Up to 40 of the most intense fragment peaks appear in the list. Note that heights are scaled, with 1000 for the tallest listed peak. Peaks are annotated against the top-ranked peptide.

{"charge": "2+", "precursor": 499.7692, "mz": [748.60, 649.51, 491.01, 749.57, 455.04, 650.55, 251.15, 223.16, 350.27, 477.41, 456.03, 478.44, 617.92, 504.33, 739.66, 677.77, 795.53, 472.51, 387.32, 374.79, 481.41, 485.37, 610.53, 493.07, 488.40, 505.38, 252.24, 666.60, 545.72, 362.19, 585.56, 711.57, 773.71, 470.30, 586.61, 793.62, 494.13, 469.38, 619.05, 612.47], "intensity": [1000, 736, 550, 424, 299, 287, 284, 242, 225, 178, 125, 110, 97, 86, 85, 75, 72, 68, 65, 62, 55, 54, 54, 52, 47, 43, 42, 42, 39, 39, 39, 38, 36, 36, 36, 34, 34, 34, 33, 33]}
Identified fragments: {"387.32": "y3 +VIR", "649.51": "y5 +FD", "748.60": "y6 +V", "374.79": "y6^2", "251.15": "b2 +SY", "350.27": "b3 +V", "612.47": "b5 +FD", "485.37": "y4-NH3", "223.16": "a2", "491.01": "parent-H2O^2", "650.55": "y5 13C", "749.57": "y6 13C"}
Candidates, best first:
- SYVFDVIR (99%)
Elemental formula: C47H71N11O13
Calculated monoisotopic mass: 997.5233 Da
Bonds covered: 3 of 7
Residues whose order the peaks leave open: S1-Y2, F4-D5, V6-R8

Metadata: Biological source: Selaginella moellendorffii. The digest was prepared with trypsin. MS/MS acquired on Orbitrap Fusion Lumos. The fragment scans are low resolution (about ±0.5 m/z).